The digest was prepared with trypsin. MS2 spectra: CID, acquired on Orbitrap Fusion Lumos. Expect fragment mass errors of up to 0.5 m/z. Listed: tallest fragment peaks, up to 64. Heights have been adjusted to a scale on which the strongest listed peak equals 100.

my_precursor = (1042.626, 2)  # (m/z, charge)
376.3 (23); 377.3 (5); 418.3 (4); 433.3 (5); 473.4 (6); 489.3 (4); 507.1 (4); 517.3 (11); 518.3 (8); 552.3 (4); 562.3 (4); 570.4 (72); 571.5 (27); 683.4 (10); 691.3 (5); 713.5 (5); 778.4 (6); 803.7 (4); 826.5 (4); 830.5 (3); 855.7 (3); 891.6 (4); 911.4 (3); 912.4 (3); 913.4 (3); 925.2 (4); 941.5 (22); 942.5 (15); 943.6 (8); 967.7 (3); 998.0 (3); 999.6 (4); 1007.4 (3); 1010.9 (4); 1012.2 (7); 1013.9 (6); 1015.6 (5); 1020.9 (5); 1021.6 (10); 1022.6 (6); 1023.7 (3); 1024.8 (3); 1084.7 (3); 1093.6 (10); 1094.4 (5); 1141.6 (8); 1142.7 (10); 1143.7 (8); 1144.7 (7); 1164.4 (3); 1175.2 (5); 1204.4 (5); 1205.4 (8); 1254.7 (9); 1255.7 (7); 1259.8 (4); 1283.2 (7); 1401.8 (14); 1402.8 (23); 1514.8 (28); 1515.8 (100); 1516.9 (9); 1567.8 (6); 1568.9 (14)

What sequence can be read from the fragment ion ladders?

The precursor ion (m/z 1042.626, charge 2+) has a neutral mass of 2083.237 Da.

y series from the C-terminal end, starting value H2O + H+ (19.018):
y1 376.3: +357.3 = K(+229.16)
y2 473.4: +97.1 = P
y3 570.4: +97.0 = P
y4 683.4: +113.0 = L/I
y5 830.5: +147.1 = F
y6 943.6: +113.1 = L/I
y 1567.8: +624.2 = a gap, left open
Delta (MH+ - last y): 516.4 = possibly M + R, or T + W, after taking off the terminal +229.16 (order not shown)

In the b series, reading runs from the N-terminus and begins at a proton (1.007):
b2 418.3: +417.3 = possibly G + M, or S + T, after taking off the terminal +229.16 (order not shown)
b3 517.3: +99.0 = V
b5 713.5: +196.2 = possibly P + V (order not shown)
b6 826.5: +113.0 = L/I
b7 941.5: +115.0 = D
b9 1141.6: +200.1 = possibly A + E, or L/I + S, or T + V (order not shown)
b10 1254.7: +113.1 = L/I
b11 1401.8: +147.1 = F
b12 1514.8: +113.0 = L/I
Taking water and the last b ion from MH+ leaves 551.4 = a gap, left open

Sequence with mass gaps: [gap 417.3]V[gap 196.2]LD[gap 200.1]LFLPPK[TMT6plex]. L is written for L/I.

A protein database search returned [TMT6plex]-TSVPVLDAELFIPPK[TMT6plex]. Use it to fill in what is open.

417.3 = [TMT6plex]-TS (calculated 417.243)
196.2 = PV (calculated 196.121)
200.1 = AE (calculated 200.080)
Total: 2083.233 Da calculated, 2083.237 Da from the precursor.

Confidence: 0.99
Fragment matches: y1 = 376.3; y1 M+1 = 377.3; b2 = 418.3; y2 = 473.4; a3 = 489.3; b3 = 517.3; y3-18 = 552.3; y3 = 570.4; y3 M+1 = 571.5; y4 = 683.4; b5 = 713.5; b6 = 826.5; y5 = 830.5; b7 = 941.5; b7 M+1 = 942.5; y6 = 943.6; b9 = 1141.6; b10 = 1254.7; b10 M+1 = 1255.7; b11 = 1401.8; b12 = 1514.8; y12 = 1567.8